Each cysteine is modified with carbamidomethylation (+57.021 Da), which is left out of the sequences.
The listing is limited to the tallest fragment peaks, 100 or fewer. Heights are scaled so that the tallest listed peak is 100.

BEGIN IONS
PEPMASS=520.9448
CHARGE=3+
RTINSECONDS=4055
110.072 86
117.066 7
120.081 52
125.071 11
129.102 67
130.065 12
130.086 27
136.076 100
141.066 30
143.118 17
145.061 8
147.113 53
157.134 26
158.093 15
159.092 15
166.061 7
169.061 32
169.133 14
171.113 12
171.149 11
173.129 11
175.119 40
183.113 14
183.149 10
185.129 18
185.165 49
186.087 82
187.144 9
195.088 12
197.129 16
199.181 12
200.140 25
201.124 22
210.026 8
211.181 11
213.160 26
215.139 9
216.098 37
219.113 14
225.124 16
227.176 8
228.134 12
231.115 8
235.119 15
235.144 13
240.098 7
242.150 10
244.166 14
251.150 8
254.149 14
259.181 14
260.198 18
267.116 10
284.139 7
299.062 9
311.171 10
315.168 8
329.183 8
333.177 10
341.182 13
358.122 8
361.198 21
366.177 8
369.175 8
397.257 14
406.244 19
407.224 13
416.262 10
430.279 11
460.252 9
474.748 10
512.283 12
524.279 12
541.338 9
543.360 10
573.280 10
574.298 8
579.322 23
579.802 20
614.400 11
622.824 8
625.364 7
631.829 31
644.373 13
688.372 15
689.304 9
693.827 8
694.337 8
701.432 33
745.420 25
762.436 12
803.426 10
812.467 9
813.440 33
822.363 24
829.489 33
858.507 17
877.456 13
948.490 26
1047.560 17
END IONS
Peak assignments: y1 = 147.113, y2 = 260.198, y3 = 397.257, y4 = 512.283, y5 = 625.364, y6 = 762.436, y7 = 877.456, y8 = 948.490, y8^2 = 474.748, y9 = 1047.560, y9^2 = 524.279, y11^2 = 631.829, y12^2 = 688.372, b2 = 186.087, y1-H2O = 129.102, y1-NH3 = 130.086, y10-NH3^2 = 579.802, y11-H2O^2 = 622.824, b2-NH3 = 169.061, b4-NH3 = 369.175, a2 = 158.093, internal-LSQ-H2O = 311.171, internal-NLS = 315.168, internal-LSQ = 329.183, internal-DHL = 366.177, immonium H = 110.072
Rank 1: ANLSQVADHLDHIK
Confidence in the match: 0.99
PTMs: none
Chemical formula: C67H109N21O22
Theoretical neutral mass: 1559.8056 Da
Intensity explained: 33%
Cleavages seen: 11 of 13
Species: Homo sapiens
Residues the ladder does not order: A1-N2, S4-Q5
Likely co-fragmented peptide: VLQSALAAIR, charge 2, m/z 521.33; its peaks: y1 = 175.119, b2 = 213.160, y4 = 430.279, y5 = 543.360, y6 = 614.400, y7 = 701.432, y8 = 829.489

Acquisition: Species: Homo sapiens. The proteins had been digested by trypsin. Acquisition details: instrument Q Exactive Plus, fragmentation HCD.